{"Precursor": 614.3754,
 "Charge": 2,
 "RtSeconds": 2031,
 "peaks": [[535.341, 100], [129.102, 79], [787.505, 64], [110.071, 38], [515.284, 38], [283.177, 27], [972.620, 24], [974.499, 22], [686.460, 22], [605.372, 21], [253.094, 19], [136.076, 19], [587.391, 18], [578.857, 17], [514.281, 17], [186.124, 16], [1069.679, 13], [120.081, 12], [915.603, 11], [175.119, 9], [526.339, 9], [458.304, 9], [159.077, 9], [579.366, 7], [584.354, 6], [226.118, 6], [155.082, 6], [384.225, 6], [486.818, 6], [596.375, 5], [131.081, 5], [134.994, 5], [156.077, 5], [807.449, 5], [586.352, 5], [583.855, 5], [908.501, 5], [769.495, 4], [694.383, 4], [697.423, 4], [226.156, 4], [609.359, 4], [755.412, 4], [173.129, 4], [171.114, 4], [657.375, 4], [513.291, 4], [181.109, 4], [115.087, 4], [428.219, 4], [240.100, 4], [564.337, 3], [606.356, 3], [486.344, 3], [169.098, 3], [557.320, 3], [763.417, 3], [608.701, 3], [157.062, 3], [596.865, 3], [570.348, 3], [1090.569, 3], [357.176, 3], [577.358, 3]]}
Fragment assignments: 131.081 (a2) | 155.082 (int(PG)) | 159.077 (b2) | 175.119 (y1) | 186.124 (int(GK)) | 283.177 (int(PGK)) | 384.225 (int(PGKT)) | 458.304 (y8++) | 486.344 (y4) | 486.818 (y9++) | 526.339 (y10-H2O++) | 535.341 (y10++) | 570.348 (y11-NH3++) | 578.857 (y11++) | 587.391 (y5) | 605.372 (p-H2O++) | 686.460 (y6) | 769.495 (y7-H2O) | 787.505 (y7) | 915.603 (y8) | 972.620 (y9) | 1069.679 (y10)
Shortlist: {"ASPGKTVTIVVR": "99%"}
Elemental formula: C54H98N16O16 | Monoisotopic mass: 1226.7347 Da | Precursor error: +1.3 ppm | Backbone bonds with an ion: 9 of 11 | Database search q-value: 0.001 | Neutral mass: 1226.736 Da

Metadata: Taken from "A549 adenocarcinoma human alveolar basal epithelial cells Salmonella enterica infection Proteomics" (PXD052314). Species listed for the study: Escherichia coli and Homo sapiens. Conditions of this sample: strain: A549; material: cells. The peptides were measured without protease digestion. Fragmentation: HCD; instrument: Orbitrap Exploris 480.